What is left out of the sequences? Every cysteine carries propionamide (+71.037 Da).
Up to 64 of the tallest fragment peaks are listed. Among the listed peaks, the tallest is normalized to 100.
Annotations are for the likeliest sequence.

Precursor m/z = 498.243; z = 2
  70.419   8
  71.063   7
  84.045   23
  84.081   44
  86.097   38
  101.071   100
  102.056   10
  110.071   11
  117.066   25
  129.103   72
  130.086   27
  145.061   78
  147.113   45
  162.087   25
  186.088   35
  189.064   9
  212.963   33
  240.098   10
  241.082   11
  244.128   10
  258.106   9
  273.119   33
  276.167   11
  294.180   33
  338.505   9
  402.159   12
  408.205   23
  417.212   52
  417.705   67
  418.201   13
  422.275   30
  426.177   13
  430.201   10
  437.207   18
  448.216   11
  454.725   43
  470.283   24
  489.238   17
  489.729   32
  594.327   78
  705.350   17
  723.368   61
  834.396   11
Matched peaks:
immonium E-H2O: 84.045
immonium K-NH3: 84.081
immonium Q: 101.071
immonium E: 102.056
a2: 117.066
y1-H2O: 129.103
y1-NH3: 130.086
b2: 145.061
y1: 147.113
int GQ: 186.088
int QE-H2O: 240.098
int DK: 244.128
int QE: 258.106
b3: 273.119
y2: 294.180
b4: 402.159
y7-H2O²⁺: 417.212
y7-NH3²⁺: 417.705
y3: 422.275
int GDKF: 448.216
y8²⁺: 454.725
precursor-H2O²⁺: 489.238
precursor-NH3²⁺: 489.729
y5: 594.327
y6-H2O: 705.350
y6: 723.368
y7-NH3: 834.396
What it could be:
1) SGQEGDKFK, probability 99%
PTMs: none
Chemical formula: C42H66N12O16
Monoisotopic mass: 994.4720 Da
Intensity explained: 79%
Bonds covered: 7 of 8
Peptide ends: one end was not made by the enzyme
Residues the ladder does not order: G5-D6

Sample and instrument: Species of origin: Bos taurus. Experimental condition: strain: German Holstein; material: kidney cortex and medulla; medium: total mixed ration, 15% crude protein. Proteolysis was carried out with trypsin. MS used: Q Exactive HF.